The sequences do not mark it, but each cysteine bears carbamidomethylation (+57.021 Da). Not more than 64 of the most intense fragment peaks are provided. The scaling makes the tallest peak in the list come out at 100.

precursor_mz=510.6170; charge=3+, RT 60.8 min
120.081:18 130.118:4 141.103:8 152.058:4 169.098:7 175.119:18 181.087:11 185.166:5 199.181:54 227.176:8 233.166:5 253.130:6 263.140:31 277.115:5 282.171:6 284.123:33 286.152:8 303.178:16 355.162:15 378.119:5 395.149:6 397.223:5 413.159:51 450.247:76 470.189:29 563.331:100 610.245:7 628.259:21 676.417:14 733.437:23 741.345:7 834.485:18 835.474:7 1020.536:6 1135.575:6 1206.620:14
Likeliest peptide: LLPADADTGILFQR (secure, 99%)
Chemical formula: C69H112N18O21
Matched intensity: 72%
Bonds covered: 10 of 13
Taxon: Brucella abortus
Annotated peaks: 120.081 is imm. F, 141.103 is int PA-CO, 169.098 is int PA, 175.119 is y1, 199.181 is a2, 227.176 is b2, 282.171 is y4++, 284.123 is int PAD, 286.152 is y2-NH3, 303.178 is y2, 355.162 is int PADA, 450.247 is y3, 470.189 is int PADAD, 563.331 is y4, 676.417 is y5, 733.437 is y6, 834.485 is y7, 1135.575 is y10, 1206.620 is y11

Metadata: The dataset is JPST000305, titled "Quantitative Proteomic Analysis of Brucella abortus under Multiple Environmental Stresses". Source species: Brucella abortus. Experimental condition: strain: 104-M; material: cells. Protease used: trypsin. Acquired on Q Exactive.